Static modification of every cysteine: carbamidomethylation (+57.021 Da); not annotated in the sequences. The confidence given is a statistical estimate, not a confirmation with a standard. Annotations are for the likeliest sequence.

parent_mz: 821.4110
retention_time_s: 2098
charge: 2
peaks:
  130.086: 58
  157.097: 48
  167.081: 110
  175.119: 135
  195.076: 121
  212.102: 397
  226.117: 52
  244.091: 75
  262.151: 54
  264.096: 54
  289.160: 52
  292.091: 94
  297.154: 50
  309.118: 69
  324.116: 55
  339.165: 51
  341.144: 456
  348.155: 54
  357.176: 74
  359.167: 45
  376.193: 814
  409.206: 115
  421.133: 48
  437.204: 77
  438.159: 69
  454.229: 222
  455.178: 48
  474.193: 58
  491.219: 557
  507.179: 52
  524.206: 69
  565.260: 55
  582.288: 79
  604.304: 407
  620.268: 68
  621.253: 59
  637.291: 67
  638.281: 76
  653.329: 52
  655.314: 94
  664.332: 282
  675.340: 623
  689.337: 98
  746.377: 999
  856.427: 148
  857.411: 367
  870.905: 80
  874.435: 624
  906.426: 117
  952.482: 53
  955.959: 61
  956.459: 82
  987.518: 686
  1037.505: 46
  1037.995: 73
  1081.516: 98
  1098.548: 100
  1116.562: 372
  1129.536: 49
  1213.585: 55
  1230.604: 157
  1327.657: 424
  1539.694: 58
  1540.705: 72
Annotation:
y1+ +R 175.12
y2+ +N 289.16
y3+ +S 376.19
y4+ +D 491.22
y5+ +I 604.30
y6+ +A 675.34
y7+ +A 746.38
y8+ +Q 874.44
y9+ +L 987.52
y10+ +E 1116.56
y11+ +N 1230.60
y12+ +P 1327.66
y12++ 664.33
y3-NH3+ 359.17
y4-NH3+ 474.19
y8-H2O+ 856.43
y8-NH3+ 857.41
y10-H2O+ 1098.55
y11-NH3+ 1213.59
b3-H2O+ 297.15
b6-H2O+ 637.29
b6-NH3+ 638.28
int(NP) 212.10
int(NE) 244.09
int(NEL-H2O) 339.17
int(PNE) 341.14
int(NEL) 357.18
int(PNEL) 454.23
int(PNELQ) 582.29
Proposed peptide: LSNPNELQAAIDSNR
Match probability: 99%
Not ruled out: none
Modified residues: none; Elemental formula: C67H112N22O26; Mass error: -2.7 ppm; Share of listed intensity explained: 77%; Cleavages seen: 12 of 14; Protein: AT-rich interactive domain-containing protein 3A (ARID3A, Q99856); Organism: Homo sapiens

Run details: The sample under study is from Homo sapiens. Fragment ions were generated by HCD.